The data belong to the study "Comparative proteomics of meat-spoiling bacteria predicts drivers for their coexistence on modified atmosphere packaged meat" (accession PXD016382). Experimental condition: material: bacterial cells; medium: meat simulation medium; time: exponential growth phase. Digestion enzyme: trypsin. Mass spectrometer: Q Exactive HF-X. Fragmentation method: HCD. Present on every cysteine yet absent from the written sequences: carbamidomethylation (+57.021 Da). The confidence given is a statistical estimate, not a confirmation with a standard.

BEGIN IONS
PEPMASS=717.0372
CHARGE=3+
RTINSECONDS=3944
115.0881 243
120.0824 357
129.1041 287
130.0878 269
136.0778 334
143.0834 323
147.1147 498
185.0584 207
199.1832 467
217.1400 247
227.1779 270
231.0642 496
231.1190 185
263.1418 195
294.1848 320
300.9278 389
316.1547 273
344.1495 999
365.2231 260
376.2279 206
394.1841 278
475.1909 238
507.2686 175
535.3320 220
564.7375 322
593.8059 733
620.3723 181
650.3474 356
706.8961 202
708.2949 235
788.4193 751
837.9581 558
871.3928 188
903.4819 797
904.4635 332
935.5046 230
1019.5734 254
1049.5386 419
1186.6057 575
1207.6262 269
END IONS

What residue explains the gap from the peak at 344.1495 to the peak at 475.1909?
Observed 131.0414, residue mass 131.0405, matched to methionine (M).

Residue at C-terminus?
K (lysine).

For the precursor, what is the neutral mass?
2148.090 Da. Working: subtract the proton mass 1.00728 from the m/z, then multiply by 3.

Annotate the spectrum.
120.08 imm(F), 129.10 y1-H2O, 130.09 y1-NH3, 136.08 imm(Y), 147.11 y1, 199.18 internal LI-CO, 227.18 internal LI, 231.06 b2, 231.12 internal MV, 263.14 internal VY, 294.18 y2, 316.15 a3, 344.15 b3, 365.22 y3, 376.23 internal VYL, 394.18 internal MVY, 475.19 b4, 507.27 internal IMVY, 535.33 y5, 593.81 y11++, 706.90 y13++, 788.42 y14++, 837.96 y15++, 903.48 y16++, 935.50 y9, 1049.54 y10, 1186.61 y11

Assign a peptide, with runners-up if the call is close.
1. DDIMVYLIHNGLDDGLAFK: firm, 99%

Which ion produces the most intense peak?
The signal at m/z 344.1495 corresponds to b3, namely the first 3 residues (DDI), charge 1+.

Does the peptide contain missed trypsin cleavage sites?
There are none.